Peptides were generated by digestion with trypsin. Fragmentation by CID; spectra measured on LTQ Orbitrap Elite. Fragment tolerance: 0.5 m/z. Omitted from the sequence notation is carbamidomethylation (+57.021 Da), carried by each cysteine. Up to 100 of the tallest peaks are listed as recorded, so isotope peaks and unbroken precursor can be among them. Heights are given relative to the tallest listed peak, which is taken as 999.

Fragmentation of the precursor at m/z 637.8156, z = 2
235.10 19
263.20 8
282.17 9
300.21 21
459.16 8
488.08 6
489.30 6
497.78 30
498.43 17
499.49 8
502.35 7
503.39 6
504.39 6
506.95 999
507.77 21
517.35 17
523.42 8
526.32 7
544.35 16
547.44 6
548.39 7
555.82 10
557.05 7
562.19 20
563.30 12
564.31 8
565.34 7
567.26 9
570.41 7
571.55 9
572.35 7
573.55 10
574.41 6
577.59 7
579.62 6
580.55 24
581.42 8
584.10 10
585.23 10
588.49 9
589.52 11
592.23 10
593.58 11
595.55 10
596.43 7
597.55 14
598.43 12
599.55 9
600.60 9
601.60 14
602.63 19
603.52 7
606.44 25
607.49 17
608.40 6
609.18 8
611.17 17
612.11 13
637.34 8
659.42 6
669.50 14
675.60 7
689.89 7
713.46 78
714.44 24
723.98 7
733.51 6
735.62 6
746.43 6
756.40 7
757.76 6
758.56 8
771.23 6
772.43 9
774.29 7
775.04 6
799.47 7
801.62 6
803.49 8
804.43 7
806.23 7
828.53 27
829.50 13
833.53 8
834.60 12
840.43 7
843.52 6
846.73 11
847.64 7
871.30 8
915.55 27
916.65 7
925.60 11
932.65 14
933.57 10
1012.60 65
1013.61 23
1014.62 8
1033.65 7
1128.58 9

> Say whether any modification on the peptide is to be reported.
Modifications to report: none.

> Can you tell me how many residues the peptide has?
Residue count: 11.

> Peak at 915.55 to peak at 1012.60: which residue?
With a residue mass of 97.05, proline (P) matches the gap of 97.05.

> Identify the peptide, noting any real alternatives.
DFPSDPVEQLK
Assignment confidence: 0.99
Other possibilities: none close

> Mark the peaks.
[(497.78, "y9-H2O++"), (506.95, "y9++"), (562.19, "b5+"), (580.55, "y10++"), (713.46, "y6+"), (714.44, "y6+ M+1"), (828.53, "y7+"), (829.50, "y7+ M+1"), (915.55, "y8+"), (916.65, "y8+ M+1"), (1012.60, "y9+"), (1013.61, "y9+ M+1")]

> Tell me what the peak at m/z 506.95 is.
The peak at m/z 506.95 is y9++: the last 9 residues (PSDPVEQLK), charge 2+.

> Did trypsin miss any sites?
None.

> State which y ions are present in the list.
y6, y7, y8, y9 and y10.